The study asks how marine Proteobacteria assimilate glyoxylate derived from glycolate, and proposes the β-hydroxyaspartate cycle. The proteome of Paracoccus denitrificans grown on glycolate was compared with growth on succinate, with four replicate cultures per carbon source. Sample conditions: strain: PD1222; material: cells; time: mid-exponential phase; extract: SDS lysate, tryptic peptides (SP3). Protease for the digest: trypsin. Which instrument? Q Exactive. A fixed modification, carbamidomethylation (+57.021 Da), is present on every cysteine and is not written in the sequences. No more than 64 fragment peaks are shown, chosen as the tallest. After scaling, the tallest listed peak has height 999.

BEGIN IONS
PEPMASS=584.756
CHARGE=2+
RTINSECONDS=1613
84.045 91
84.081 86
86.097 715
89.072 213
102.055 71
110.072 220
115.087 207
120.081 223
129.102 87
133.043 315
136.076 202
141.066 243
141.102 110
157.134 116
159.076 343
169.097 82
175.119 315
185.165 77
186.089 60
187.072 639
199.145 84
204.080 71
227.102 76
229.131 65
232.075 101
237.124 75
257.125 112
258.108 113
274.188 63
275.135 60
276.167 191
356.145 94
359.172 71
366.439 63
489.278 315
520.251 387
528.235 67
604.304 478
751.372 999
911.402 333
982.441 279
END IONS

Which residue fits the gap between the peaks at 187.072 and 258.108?
The separation is 71.036, consistent with alanine (A) at residue mass 71.037.

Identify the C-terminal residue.
Arginine [R].

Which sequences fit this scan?
ADACFDNVTR
Confidence: 99%
Alternatives: n/a

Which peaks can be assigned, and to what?
751.372: y6
187.072: b2
604.304: y5
159.076: a2
911.402: y7
489.278: y4
133.043: imm C(cam)
175.119: y1
982.441: y8
120.081: imm F
276.167: y2
258.108: b3
232.075: int. AC
204.080: int. AC-CO

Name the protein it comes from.
Ppx/GppA phosphatase (Pden_1303, A1B1L4), residues 389 to 398.

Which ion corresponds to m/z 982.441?
The ion y8 accounts for m/z 982.441: the last 8 residues (ACFDNVTR), charge 1+.

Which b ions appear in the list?
b2 and b3.

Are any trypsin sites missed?
Count: 0.